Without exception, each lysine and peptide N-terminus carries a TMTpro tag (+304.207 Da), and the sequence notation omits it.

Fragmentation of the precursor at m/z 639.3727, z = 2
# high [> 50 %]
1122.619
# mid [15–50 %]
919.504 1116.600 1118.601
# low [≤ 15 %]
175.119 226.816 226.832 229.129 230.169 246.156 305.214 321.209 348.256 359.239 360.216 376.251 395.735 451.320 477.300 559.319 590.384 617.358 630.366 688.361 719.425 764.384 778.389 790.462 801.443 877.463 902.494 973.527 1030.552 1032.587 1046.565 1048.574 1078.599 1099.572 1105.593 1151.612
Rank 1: ATLEAEIAR
Est. probability: 0.99
Other possibilities: none found
Molecular formula: C49[13C]7H97N13[15N]2O18; Theoretical neutral mass: 1276.7312 Da; Precursor error: -0.2 ppm; Intensity explained: 33%; Cleavages seen: 8 of 8; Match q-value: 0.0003; Measured neutral mass: 1276.731 Da; Residues whose order the peaks leave open: none
Assignments: 175.119 = y1+ | 229.129 = y2-NH3+ | 246.156 = y2+ | 305.214 = whole tag | 348.256 = a1+ | 359.239 = y3+ | 376.251 = b1+ | 477.300 = b2+ | 559.319 = y5+ | 590.384 = b3+ | 630.366 = p-H2O++ | 688.361 = y6+ | 719.425 = b4+ | 790.462 = b5+ | 801.443 = y7+ | 902.494 = y8+ | 919.504 = b6+ | 1032.587 = b7+

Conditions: Proteins were subjected to digestion with trypsin. Instrument of acquisition: Orbitrap Fusion Lumos.